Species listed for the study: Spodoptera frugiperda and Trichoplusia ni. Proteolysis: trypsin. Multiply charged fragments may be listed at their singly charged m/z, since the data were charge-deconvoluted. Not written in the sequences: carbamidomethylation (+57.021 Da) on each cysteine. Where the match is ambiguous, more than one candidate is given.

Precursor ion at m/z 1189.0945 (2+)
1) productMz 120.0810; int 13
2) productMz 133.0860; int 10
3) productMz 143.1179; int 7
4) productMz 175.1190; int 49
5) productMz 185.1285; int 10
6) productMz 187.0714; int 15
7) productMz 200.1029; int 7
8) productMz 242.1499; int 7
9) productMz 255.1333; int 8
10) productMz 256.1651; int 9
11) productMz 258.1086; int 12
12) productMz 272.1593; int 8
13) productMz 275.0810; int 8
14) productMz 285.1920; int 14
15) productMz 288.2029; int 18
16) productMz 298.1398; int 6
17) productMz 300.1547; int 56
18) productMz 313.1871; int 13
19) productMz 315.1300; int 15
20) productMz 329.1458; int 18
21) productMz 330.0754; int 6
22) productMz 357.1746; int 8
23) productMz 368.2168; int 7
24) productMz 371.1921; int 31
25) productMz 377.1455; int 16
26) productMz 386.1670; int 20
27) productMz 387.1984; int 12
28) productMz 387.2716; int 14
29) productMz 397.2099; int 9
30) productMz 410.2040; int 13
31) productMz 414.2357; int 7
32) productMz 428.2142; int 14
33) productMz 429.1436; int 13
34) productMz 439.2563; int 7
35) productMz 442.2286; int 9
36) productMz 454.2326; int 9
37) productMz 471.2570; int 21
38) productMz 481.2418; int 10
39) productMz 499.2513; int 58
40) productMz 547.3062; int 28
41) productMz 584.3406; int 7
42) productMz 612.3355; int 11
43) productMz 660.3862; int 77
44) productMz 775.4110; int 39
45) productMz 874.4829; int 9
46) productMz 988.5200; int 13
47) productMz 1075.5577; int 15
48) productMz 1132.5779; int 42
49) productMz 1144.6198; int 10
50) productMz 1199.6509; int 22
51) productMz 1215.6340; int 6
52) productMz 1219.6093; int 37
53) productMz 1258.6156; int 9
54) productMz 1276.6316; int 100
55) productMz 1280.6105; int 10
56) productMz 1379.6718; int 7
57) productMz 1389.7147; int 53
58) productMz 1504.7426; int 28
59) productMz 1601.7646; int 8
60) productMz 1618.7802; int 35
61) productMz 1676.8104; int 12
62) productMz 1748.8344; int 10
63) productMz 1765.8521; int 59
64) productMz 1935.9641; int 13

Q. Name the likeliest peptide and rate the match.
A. DAIAAGIFNDLGSGSNVDLCVIR (very strong)

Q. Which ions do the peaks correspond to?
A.
immonium F 120.0810
y1 175.1190
int AI 185.1285
b2 187.0714
int AAG 200.1029
int AGI 242.1499
int AIA 256.1651
a3 272.1593
y2 288.2029
b3 300.1547
int IAAG 313.1871
int NVD 329.1458
b4 371.1921
int FND 377.1455
y3 387.2716
a5 414.2357
b5 442.2286
a6 471.2570
b6-H2O 481.2418
b6 499.2513
y4 547.3062
a7 584.3406
b7 612.3355
y5 660.3862
y6 775.4110
y7 874.4829
y8 988.5200
y9 1075.5577
y10 1132.5779
y11 1219.6093
y12-H2O 1258.6156
y12 1276.6316
y13 1389.7147
y14 1504.7426
y15-NH3 1601.7646
y15 1618.7802
y16-NH3 1748.8344
y16 1765.8521
y18 1935.9641

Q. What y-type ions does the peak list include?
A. y1, y2, y3, y4, y5, y6, y7, y8, y9, y10, y11, y12, y13, y14, y15, y16 and y18.

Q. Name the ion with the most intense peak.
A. The ion at m/z 1276.6316 is y12, corresponding to the last 12 residues (GSGSNVDLCVIR), charge 1+.

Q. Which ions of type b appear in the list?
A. b2, b3, b4, b5, b6 and b7.

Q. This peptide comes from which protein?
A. Proteasome subunit beta (LOC118273178, A0A2H1WXA3, Spodoptera frugiperda), residues 196 to 218; it is shared, with other genes numbering 2.